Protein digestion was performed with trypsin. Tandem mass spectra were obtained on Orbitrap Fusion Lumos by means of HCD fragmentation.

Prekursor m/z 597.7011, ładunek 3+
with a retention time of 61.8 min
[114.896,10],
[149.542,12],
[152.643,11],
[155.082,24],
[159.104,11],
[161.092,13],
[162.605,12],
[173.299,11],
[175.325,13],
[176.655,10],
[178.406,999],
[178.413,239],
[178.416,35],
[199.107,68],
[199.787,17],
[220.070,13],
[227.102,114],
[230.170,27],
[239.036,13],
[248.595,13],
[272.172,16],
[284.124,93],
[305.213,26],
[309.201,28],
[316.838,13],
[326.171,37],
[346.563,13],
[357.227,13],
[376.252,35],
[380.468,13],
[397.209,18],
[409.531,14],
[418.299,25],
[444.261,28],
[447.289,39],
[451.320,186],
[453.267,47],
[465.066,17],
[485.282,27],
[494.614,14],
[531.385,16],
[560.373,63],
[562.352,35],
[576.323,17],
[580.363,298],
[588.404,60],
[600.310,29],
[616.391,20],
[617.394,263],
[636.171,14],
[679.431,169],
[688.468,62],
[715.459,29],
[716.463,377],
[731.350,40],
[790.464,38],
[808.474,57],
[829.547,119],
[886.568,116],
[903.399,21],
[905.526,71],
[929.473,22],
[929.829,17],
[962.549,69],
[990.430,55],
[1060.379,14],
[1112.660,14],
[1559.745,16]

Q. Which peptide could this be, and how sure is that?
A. (+304.21)-AALGVLGPEVEK(+304.21) [0.99]

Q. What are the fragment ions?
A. 451.320 y1, 580.363 y2, 679.431 y3, 808.474 y4, 905.526 y5, 453.267 y5 2+, 962.549 y6, 376.252 b1, 447.289 b2, 560.373 b3, 617.394 b4, 716.463 b5, 829.547 b6, 886.568 b7, 1112.660 b9, 562.352 y2-H2O, 790.464 y4-H2O, 444.261 y5-H2O 2+, 688.468 a5, 155.082 GP internal, 199.107 PE-CO internal, 227.102 PE internal, 284.124 GPE internal, 326.171 PEV internal, 397.209 LGPE internal, 305.213 whole tag

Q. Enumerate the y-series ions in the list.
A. y1, y2, y3, y4, y5 and y6.

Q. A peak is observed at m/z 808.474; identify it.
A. The signal at m/z 808.474 is annotated y4: the last 4 residues (EVEK), charge 1+.

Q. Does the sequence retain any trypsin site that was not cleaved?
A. Count: 0.

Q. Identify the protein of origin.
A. Mitogen-activated protein kinase kinase kinase 6 (MAP3K6, O95382), residues 1114 to 1125.